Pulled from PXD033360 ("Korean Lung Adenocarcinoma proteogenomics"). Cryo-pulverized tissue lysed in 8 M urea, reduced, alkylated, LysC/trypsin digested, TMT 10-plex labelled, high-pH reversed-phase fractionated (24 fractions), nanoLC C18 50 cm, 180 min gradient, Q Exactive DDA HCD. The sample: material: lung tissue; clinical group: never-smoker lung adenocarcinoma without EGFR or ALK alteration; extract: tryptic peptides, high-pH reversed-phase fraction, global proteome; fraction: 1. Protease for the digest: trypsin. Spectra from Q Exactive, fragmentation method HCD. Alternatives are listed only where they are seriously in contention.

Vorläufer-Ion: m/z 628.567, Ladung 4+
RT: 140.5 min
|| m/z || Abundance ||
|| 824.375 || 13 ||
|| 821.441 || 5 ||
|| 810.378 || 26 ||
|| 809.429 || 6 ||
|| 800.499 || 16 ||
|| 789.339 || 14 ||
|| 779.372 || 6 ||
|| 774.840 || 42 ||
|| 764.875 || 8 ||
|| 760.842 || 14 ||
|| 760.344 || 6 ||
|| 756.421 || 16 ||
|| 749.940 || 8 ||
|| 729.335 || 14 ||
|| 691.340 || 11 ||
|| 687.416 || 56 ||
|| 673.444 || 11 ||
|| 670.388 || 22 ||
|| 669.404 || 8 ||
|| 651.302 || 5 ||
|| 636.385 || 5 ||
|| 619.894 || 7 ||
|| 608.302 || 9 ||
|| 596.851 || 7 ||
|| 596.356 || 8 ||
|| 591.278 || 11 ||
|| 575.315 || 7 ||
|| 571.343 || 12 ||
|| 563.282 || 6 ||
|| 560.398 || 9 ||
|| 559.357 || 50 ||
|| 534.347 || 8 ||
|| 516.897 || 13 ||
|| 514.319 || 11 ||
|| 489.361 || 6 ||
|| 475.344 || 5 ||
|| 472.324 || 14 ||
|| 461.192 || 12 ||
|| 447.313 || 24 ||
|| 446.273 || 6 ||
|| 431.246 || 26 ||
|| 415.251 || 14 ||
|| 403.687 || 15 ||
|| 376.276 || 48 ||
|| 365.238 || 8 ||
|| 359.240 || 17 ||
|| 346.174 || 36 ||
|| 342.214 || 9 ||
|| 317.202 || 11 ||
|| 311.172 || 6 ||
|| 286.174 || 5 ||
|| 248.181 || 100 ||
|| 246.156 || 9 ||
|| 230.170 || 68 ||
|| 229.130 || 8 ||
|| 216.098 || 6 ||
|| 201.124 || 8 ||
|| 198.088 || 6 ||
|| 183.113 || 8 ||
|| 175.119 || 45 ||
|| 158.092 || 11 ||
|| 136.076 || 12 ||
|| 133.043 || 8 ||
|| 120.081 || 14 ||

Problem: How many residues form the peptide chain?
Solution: Number of residues: 19.

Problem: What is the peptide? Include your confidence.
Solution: (+229.16)-SNC(+57.02)M(+15.99)DC(+57.02)LDRTNVIQSLLAR
Confidence: 90%

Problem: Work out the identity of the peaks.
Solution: 133.043 is C(cam) immonium, 158.092 is y1-NH3, 175.119 is y1, 229.130 is y2-NH3, 230.170 is whole tag, 246.156 is y2, 317.202 is b1, 342.214 is y3-NH3, 359.240 is y3, 431.246 is b2, 472.324 is y4, 559.357 is y5, 563.282 is a3, 591.278 is b3, 669.404 is y6-H2O, 670.388 is y6-NH3, 687.416 is y6, 749.940 is y13(2+), 789.339 is b5-CH4SO, 800.499 is y7, 821.441 is y14-NH3(2+)